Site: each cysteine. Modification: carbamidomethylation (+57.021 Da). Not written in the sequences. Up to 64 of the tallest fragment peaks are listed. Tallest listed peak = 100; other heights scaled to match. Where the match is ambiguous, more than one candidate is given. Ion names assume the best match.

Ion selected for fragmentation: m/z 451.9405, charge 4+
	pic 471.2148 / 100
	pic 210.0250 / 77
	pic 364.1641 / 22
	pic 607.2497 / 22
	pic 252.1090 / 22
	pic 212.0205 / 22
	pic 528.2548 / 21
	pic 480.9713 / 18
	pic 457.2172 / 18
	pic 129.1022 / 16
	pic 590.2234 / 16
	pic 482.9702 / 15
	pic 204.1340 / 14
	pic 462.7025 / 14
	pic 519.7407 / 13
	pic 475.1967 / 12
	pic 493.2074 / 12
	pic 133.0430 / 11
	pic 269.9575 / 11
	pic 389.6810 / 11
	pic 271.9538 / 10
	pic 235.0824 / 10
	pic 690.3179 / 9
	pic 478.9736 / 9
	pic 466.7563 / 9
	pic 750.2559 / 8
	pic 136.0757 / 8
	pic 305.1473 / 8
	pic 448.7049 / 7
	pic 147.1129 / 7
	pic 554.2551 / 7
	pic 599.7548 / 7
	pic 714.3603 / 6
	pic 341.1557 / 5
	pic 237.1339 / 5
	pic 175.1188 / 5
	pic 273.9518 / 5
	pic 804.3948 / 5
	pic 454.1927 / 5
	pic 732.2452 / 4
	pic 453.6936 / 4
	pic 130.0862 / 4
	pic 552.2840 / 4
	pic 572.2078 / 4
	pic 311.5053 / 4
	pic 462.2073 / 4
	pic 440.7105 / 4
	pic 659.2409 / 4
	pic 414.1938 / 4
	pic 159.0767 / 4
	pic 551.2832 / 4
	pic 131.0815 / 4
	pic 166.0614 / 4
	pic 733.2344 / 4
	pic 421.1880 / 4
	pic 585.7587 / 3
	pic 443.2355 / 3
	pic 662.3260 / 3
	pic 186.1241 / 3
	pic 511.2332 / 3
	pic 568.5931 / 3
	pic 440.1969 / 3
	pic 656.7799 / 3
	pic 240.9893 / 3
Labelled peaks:
147.1129 y1
204.1340 y2
364.1641 y3
493.2074 y4
607.2497 y5
252.1090 b2
341.1557 b6 2+
389.6810 b7 2+
471.2148 b8 2+
519.7407 b9 2+
599.7548 b10 2+
656.7799 b11 2+
129.1022 y1-H2O
130.0862 y1-NH3
186.1241 y2-H2O
475.1967 y4-H2O
590.2234 y5-NH3
750.2559 y6-NH3
235.0824 b2-NH3
462.2073 b8-H2O 2+
462.7025 b8-NH3 2+
133.0430 Imm-C(cam)
136.0757 Imm-Y
Ranked matches: {"NHSGERPYPCNECGK": "secure"}
Modified residues: only the fixed ones; Share of listed intensity explained: 50%; Protein match: RB-associated KRAB zinc finger protein (RBAK, Q9NYW8); Residues: 366-380; Protein's organism: Homo sapiens

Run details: The sample originates from Homo sapiens. Recorded for this sample: strain: HEK293T; material: cells; genotype: FLAG-KAP1 overexpression. Digestion: trypsin. The spectra come from Q Exactive, and fragmentation was by HCD.